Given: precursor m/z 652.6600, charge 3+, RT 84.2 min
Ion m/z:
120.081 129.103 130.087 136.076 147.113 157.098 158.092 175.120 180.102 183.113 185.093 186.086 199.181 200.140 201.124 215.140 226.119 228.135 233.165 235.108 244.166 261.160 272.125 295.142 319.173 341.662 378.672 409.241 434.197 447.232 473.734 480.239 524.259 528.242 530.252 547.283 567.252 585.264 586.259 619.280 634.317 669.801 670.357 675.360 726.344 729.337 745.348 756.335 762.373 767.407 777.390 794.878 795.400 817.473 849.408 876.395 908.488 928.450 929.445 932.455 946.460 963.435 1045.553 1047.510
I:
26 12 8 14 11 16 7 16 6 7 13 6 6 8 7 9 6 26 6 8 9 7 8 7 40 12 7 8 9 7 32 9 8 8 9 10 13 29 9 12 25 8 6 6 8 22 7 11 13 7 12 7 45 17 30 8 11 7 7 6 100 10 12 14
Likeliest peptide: SPSGGAAGPLLTPSQSLDGSR selected as M+1 (high, 90%)
Modified residues: none | Chemical formula: C81H135N25O31 | Theoretical neutral mass: 1953.9756 Da | Bonds covered: 14 of 20 | Taxon: Homo sapiens | Measured neutral mass: 1954.958 Da (M+1 peak) | Order taken from the database: S1-P2, G4-A7, P9-L10, G19-S20
Explained peaks:
mz,ion
175.120,y1
319.173,y3
434.197,y4
547.283,y5
634.317,y6
762.373,y7
849.408,y8
946.460,y9
473.734,y9²⁺
1047.510,y10
524.259,y10²⁺
185.093,b2
272.125,b3
528.242,b7
585.264,b8
795.400,b10
908.488,b11
158.092,y1-NH3
745.348,y7-NH3
928.450,y9-H2O
567.252,b8-H2O
777.390,b10-H2O
157.098,a2
767.407,a10
183.113,int(SL-H2O)
186.086,int(GGA)
201.124,int(SL)
215.140,int(LT)
226.119,int(AGP)

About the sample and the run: Sample species: Homo sapiens. Sample conditions: run type: fraction series; strain: HEK293; material: cells; dose: 250 µg peptide; fraction: 04. Cleaved with trypsin. Fragmented using HCD.